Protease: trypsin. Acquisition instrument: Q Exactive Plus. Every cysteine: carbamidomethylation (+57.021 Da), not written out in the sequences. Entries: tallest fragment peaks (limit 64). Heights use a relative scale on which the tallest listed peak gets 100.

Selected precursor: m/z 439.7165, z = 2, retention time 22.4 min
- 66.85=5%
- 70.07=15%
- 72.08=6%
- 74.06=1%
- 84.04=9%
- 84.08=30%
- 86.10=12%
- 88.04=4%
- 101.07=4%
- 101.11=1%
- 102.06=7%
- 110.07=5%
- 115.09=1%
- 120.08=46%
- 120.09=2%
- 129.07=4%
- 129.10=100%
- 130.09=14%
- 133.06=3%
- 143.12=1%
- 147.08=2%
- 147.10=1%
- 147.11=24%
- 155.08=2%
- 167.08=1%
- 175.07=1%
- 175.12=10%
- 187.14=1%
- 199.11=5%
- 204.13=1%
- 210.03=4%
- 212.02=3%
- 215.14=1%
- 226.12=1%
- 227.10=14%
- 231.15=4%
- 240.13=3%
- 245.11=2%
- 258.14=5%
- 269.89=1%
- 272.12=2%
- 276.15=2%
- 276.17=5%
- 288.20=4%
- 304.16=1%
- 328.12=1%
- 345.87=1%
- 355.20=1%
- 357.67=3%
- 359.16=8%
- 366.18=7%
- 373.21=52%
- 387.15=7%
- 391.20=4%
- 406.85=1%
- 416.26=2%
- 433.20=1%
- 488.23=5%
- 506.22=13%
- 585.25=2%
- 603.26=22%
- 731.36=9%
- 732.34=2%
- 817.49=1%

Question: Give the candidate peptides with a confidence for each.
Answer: FKDDPEK, confident

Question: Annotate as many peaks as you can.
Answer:
y(1) 147.11
y(3) 373.21
y(4) 488.23
y(5) 603.26
y(6) 731.36
y(6) 2+ 366.18
b(2) 276.17
b(3) 391.20
b(4) 506.22
y(1)-H2O 129.10
y(1)-NH3 130.09
y(2)-H2O 258.14
y(3)-H2O 355.20
y(5)-H2O 585.25
y(6)-NH3 2+ 357.67
internal-PE-CO 199.11
internal-PE 227.10
internal-KDD 359.16
P immonium 70.07
E-H2O immonium 84.04
K-NH3 immonium 84.08
D immonium 88.04
K immonium 101.11
E immonium 102.06
F immonium 120.08

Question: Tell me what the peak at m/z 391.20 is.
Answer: m/z 391.20 = b(3); the first 3 residues (FKD), charge 1+.

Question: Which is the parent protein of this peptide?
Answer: E3 ubiquitin-protein ligase Praja-1 (Pja1, O55176), residues 108 to 114 (not unique: other genes encoding it, 1).

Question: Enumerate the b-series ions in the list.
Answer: b2, b3 and b4.